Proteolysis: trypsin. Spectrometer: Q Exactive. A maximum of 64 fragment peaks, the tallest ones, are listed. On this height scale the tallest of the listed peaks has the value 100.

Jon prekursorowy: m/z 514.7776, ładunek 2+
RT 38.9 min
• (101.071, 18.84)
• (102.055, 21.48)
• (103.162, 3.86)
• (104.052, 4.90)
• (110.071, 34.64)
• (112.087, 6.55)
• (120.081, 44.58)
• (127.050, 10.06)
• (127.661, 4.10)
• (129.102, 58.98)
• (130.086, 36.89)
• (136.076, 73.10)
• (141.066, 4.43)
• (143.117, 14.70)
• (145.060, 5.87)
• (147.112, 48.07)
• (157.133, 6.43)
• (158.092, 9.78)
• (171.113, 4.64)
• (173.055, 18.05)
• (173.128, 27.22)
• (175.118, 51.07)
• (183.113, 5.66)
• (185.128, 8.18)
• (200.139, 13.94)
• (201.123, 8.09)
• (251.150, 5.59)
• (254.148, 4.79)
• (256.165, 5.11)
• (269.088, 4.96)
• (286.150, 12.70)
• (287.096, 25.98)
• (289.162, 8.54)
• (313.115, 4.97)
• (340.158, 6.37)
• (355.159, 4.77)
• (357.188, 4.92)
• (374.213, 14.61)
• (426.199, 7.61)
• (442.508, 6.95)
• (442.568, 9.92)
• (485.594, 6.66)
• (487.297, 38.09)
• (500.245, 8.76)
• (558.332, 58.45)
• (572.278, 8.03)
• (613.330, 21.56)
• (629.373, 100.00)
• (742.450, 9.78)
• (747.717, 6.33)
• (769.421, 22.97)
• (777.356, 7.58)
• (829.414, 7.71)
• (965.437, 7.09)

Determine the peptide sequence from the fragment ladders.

The neutral mass is 1027.541 Da for the 2+ precursor at m/z 514.7776.

y ions read from the C-terminal end; the starting point is water plus a proton (19.018):
y1 175.118: +156.100 = R
y3 374.213: +199.095 = possibly A + Q
y4 487.297: +113.084 = L/I
y5 558.332: +71.035 = A
y6 629.373: +71.041 = A
y7 742.450: +113.077 = L/I
End of the y ladder to MH+: 286.10 = an unread stretch

The b-ion series, read from the N-terminus, with a start of 1.007 (one proton):
b2 173.055: +172.048 = possibly D + G
b3 287.096: +114.041 = N

Together the steps give (172.048 Da)NLAAL(199.095 Da)R, with each open stretch written as its mass. L stands for leucine or isoleucine, which have the same mass.

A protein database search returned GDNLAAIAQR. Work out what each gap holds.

GD accounts for the 172.048 gap (calc. 172.048).
AQ accounts for the 199.095 gap (calc. 199.096).
Total: 1027.541 Da calculated, 1027.541 Da from the precursor.

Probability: 99%
Peak labels:
101.071 → imm Q
112.087 → imm R-NH3
145.060 → a2
158.092 → y1-NH3
173.055 → b2
175.118 → y1
256.165 → int. LAA
269.088 → b3-H2O
286.150 → y2-NH3
287.096 → b3
357.188 → y3-NH3
374.213 → y3
487.297 → y4
558.332 → y5
629.373 → y6
742.450 → y7